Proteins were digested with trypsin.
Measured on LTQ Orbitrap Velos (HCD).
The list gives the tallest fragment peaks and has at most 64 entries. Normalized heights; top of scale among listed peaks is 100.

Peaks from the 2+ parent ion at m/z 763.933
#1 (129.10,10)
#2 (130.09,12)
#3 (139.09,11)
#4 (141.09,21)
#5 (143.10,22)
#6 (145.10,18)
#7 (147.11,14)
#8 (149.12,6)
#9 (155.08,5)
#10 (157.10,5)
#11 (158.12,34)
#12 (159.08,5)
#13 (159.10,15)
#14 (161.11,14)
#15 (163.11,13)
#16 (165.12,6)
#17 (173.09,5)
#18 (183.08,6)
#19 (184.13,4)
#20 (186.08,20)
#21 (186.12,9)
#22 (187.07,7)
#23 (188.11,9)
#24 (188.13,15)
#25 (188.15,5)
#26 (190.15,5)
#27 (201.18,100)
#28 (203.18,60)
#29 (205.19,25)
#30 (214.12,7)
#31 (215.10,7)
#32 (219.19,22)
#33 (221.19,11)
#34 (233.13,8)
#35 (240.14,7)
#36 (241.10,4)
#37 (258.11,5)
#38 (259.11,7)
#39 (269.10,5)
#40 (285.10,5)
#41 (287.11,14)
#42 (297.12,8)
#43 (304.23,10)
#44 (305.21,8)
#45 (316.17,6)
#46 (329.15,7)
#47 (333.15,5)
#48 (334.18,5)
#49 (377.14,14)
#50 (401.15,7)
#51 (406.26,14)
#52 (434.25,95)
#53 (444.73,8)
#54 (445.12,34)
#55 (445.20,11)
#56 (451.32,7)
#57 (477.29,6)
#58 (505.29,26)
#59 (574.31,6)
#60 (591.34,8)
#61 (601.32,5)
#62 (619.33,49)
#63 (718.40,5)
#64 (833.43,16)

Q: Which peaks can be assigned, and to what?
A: 451.32 -> y1 +K(itraq8); 434.25 -> b1 +(itraq8)-E; 505.29 -> b2 +A; 619.33 -> b3 +N; 718.40 -> b4 +V; 833.43 -> b5 +D; 601.32 -> b3-H2O; 406.26 -> a1; 477.29 -> a2; 591.34 -> a3; 258.11 -> int. DAA; 329.15 -> int. NVD; 305.21 -> tag ion

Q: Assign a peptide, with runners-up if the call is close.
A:
1. (itraq8)-EANVDAATK(itraq8) - 99%